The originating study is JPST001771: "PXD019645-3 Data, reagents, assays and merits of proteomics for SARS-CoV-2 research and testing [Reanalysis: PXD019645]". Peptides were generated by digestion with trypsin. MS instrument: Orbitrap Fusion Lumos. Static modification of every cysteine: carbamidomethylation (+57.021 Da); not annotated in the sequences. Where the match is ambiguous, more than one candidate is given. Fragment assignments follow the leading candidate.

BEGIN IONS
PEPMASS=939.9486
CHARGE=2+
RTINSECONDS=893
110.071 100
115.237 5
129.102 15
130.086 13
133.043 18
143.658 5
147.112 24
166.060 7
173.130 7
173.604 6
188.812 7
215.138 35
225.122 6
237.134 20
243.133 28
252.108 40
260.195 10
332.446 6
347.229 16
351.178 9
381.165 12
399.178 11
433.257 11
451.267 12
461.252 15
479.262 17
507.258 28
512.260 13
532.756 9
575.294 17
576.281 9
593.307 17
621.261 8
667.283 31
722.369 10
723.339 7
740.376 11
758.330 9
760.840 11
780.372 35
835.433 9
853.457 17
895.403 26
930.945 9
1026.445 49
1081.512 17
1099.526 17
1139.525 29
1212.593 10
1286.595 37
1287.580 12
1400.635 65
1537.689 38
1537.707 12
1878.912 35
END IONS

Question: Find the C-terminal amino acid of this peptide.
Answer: It is lysine (K).

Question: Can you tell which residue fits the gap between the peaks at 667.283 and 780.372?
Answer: Gap: 113.089 | Match: leucine or isoleucine (L/I) | Residue mass: 113.084

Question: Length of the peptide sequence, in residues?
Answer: It has 15 residues.

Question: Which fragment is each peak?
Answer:
110.071 → imm H
1400.635 → y11
1026.445 → y8
252.108 → int HN
1537.689 → y12
1286.595 → y10
215.138 → a2
780.372 → y6
667.283 → y5
1139.525 → y9
507.258 → y4
243.133 → b2
895.403 → y7
147.112 → y1
237.134 → int VH
133.043 → imm C(cam)
853.457 → b7
593.307 → b5
1081.512 → b9-H2O
1099.526 → b9
479.262 → b4
575.294 → b5-H2O
347.229 → y3
129.102 → y1-H2O
461.252 → b4-H2O
512.260 → int HNFL
130.086 → y1-NH3
451.267 → a4
760.840 → y12-NH3^2+
740.376 → b6
399.178 → int HNF
1212.593 → b10
260.195 → y2
722.369 → b6-H2O
758.330 → b12-NH3^2+
576.281 → b5-NH3
930.945 → p-H2O^2+
351.178 → int VHN
835.433 → b7-H2O
723.339 → b6-NH3
225.122 → b2-H2O

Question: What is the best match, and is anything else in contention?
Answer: ELVHNFLMDLCCSLK
Assignment confidence: 99%

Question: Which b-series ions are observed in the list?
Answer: b2, b4, b5, b6, b7, b9 and b10.

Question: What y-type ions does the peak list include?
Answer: y1, y2, y3, y4, y5, y6, y7, y8, y9, y10, y11 and y12.

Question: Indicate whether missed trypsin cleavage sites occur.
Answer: None were missed.